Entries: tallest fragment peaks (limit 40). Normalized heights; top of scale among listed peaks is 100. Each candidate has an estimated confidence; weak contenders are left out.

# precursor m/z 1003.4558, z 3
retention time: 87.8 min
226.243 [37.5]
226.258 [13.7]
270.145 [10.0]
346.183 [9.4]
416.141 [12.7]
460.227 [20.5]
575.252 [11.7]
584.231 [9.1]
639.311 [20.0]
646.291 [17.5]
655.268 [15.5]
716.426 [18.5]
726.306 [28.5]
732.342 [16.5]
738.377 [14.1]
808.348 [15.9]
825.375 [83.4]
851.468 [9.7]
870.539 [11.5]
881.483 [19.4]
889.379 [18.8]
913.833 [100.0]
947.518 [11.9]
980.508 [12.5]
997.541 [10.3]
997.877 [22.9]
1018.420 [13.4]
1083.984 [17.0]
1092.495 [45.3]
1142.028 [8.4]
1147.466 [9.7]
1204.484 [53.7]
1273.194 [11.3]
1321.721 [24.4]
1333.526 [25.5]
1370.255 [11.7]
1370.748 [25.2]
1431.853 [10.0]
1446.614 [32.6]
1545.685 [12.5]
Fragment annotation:
mz,ion
346.183,y3 +GNR
460.227,y4 +N
575.252,y5 +D
646.291,y6 +A
889.379,y8 +NE
1018.420,y9 +E
1147.466,y10 +E
1204.484,y11 +G
1333.526,y12 +E
1446.614,y13 +L
1545.685,y14 +V
1092.495,y20++
1142.028,y21++ +V
416.141,b4
584.231,b6 +PA
655.268,b7 +A
726.306,b8 +A
825.375,b9 +V
1083.984,y20-NH3++
808.348,b9-NH3
639.311,int(PLNENA)
Hits:
#1 ADNDPAAAVPLNENAVLEGEENEADNGNR: high
Mods: none
Chemical formula: C121H190N38O52
Precursor error: +2.1 ppm
Explained intensity: 55%
Bond coverage: 16 of 28
Source protein: Transmembrane protein (EBS7, Q9SZR6)
Location: 217-245
Taxon: Arabidopsis thaliana
Order taken from the database: A1-D4, P5-A6, P10-A15, N22-E23, G27-R29

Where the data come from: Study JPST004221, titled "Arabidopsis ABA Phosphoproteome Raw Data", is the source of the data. The sample was prepared from Arabidopsis thaliana. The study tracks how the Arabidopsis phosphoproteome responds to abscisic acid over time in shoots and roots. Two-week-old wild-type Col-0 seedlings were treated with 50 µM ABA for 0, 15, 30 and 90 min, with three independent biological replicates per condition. Conditions of this sample: strain: Col-0; genotype: wild type; material: root; treatment: abscisic acid (ABA); dose: 50 µM; time: 0 min; extract: phosphopeptide enrichment (HAMMOC). Peptides were produced with trypsin as the protease. Instrument: Q Exactive; fragmentation: HCD.